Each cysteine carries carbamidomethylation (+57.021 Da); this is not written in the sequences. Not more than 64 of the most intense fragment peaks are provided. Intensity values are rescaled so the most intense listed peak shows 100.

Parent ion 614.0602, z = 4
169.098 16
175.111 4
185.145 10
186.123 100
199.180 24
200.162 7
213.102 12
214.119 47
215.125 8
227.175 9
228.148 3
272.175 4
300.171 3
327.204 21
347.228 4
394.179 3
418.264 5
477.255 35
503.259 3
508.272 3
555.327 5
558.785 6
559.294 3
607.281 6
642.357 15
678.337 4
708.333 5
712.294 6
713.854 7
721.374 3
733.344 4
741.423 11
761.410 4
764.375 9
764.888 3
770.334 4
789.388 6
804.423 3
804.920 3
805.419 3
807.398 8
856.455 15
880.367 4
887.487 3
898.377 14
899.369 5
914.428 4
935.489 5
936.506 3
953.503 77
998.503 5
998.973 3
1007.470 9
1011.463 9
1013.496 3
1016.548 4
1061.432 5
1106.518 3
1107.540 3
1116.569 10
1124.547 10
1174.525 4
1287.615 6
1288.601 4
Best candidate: NVIIWGNHSSTQYPDVSHATVK, probability 99%
PTMs: none; Chemical formula: C109H165N31O34; Mass error: -0.7 ppm; Intensity explained: 65%; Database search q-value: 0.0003; Observed mass: 2452.212 Da
Assignments:
169.098 16 ?
175.111 4 ?
185.145 10 ?
186.123 100 a2
199.180 24 internal II-28
200.162 7 ?
213.102 12 ?
214.119 47 b2
215.125 8 ?
227.175 9 internal II
228.148 3 ?
272.175 4 internal IW-28
300.171 3 internal IW
327.204 21 b3
347.228 4 y3
394.179 3 ?
418.264 5 y4
477.255 35 y9(2+)
503.259 3 ?
508.272 3 ?
555.327 5 y5
558.785 6 y10(2+)
559.294 3 ?
607.281 6 internal PDVSHA
642.357 15 y6
678.337 4 ?
708.333 5 y13-17(2+)
712.294 6 ?
713.854 7 ?
721.374 3 ?
733.344 4 ?
741.423 11 y7
761.410 4 ?
764.375 9 ?
764.888 3 ?
770.334 4 ?
789.388 6 ?
804.423 3 ?
804.920 3 ?
805.419 3 ?
807.398 8 ?
856.455 15 y8
880.367 4 ?
887.487 3 ?
898.377 14 ?
899.369 5 ?
914.428 4 y17(2+)
935.489 5 y9-18
936.506 3 ?
953.503 77 y9
998.503 5 ?
998.973 3 y18-17(2+)
1007.470 9 y18(2+)
1011.463 9 ?
1013.496 3 ?
1016.548 4 ?
1061.432 5 ?
1106.518 3 ?
1107.540 3 ?
1116.569 10 y10
1124.547 10 ?
1174.525 4 ?
1287.615 6 ?
1288.601 4 ?

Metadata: The specimen is from Musa AAB Group. Fruit pulp proteomes of two plantain banana cultivars were followed from bunch emergence to maturity to study starch and sugar synthesis and breakdown. Five plants per cultivar were sampled repeatedly, one fruit per plant, at successive weeks after bunch emergence (6 to 12 weeks analysed by proteomics), combined with metabolite quantification and flux modelling. Protease used: trypsin. The instrument was Q Exactive.